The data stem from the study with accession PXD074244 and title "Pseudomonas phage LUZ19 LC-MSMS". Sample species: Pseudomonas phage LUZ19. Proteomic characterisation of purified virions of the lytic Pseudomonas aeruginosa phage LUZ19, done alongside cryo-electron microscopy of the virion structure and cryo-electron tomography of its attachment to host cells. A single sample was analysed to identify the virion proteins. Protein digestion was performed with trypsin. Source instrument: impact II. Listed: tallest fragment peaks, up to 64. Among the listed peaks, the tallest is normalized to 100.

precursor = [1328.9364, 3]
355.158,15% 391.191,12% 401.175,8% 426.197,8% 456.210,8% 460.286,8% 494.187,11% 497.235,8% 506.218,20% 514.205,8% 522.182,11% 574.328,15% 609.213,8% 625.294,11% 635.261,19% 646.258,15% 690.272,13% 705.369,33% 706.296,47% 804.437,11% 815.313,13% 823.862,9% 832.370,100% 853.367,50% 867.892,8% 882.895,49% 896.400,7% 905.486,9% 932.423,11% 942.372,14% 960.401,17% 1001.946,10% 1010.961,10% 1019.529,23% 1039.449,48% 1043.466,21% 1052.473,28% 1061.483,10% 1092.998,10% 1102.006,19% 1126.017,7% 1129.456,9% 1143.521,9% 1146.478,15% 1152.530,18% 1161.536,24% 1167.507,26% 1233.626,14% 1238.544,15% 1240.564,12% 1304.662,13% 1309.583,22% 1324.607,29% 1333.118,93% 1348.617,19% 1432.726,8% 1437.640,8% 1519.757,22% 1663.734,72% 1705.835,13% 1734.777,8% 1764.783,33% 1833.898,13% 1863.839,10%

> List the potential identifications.
  DADGYSVGLGHYLGSGNAGAGTTVTPEQAAQWFAEDTDR, probability 0.99

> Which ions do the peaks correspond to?
355.16 int. PEQ, 391.19 y3, 426.20 int. PEQA, 456.21 int. TPEQ, 494.19 a5, 497.24 int. PEQAA, 506.22 y4, 522.18 b5, 609.21 b6, 625.29 int. PEQAAQ, 635.26 y5, 690.27 b7-H2O, 706.30 y6, 823.86 b17-NH3(2+), 832.37 b17(2+), 853.37 y7, 867.89 b18(2+), 882.90 y15(2+), 896.40 b19(2+), 932.42 y16(2+), 1001.95 b22-H2O(2+), 1010.96 b22(2+), 1039.45 y8, 1052.47 b23-H2O(2+), 1061.48 b23(2+), 1102.01 b24-H2O(2+), 1126.02 y21(2+), 1152.53 b25-H2O(2+), 1161.54 b25(2+), 1167.51 y9, 1238.54 y10, 1309.58 y11, 1348.62 b13, 1437.64 y12, 1663.73 b17, 1734.78 b18, 1764.78 y15, 1863.84 y16

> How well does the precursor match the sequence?
Calculated m/z: 1328.9351; error: +1.0 ppm.

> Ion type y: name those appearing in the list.
y3, y4, y5, y6, y7, y8, y9, y10, y11, y12, y15, y16 and y21.

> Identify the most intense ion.
Ion b17(2+) is the peak at m/z 832.370: the first 17 residues (DADGYSVGLGHYLGSGN), charge 2+.